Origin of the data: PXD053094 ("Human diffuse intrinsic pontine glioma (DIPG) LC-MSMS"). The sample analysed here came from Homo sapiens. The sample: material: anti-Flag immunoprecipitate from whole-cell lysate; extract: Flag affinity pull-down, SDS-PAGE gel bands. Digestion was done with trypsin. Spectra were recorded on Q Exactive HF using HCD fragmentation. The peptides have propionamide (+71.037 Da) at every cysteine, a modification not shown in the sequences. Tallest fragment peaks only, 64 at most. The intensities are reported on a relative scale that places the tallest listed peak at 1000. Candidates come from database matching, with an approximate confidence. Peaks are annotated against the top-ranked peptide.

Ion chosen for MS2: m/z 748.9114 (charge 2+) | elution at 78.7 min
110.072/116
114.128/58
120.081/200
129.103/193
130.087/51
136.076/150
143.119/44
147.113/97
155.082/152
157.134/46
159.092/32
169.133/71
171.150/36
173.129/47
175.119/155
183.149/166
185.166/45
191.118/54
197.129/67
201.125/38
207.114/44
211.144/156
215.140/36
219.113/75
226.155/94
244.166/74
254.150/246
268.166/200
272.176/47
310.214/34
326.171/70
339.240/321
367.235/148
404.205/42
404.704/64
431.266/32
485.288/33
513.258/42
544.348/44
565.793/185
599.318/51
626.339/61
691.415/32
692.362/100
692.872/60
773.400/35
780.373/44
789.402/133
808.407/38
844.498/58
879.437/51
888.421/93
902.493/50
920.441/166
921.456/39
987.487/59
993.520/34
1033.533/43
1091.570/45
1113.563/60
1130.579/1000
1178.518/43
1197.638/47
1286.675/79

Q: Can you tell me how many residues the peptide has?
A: It contains 13 residues.

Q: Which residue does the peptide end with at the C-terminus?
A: That is arginine (R).

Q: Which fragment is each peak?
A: {"1130.579": "y9", "339.240": "a4", "254.150": "int(PGV)", "268.166": "b3", "565.793": "y9++", "920.441": "y7", "183.149": "a2", "211.144": "b2", "175.119": "y1", "155.082": "int(PG)", "136.076": "imm Y", "367.235": "b4", "789.402": "y6", "110.072": "imm H", "692.362": "y12++", "1286.675": "y11", "169.133": "int(VP-CO)", "197.129": "int(VP)", "626.339": "y5", "1113.563": "y9-NH3", "173.129": "int(IS-CO)", "1033.533": "y8", "513.258": "y4", "201.125": "int(IS)", "310.214": "int(VPI)"}

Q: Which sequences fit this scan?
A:
* IPGVPIMYISNHR (near certain)

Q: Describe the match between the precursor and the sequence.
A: Compared with the calculated m/z (748.9058), the error amounts to +7.5 ppm.

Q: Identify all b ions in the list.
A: b2, b3 and b4.

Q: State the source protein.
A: rRNA-processing protein FCF1 homolog (FCF1, Q9Y324), residues 171 to 183.

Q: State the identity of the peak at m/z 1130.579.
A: mz=1130.579; ion=y9; description=the last 9 residues (PIMYISNHR), charge 1+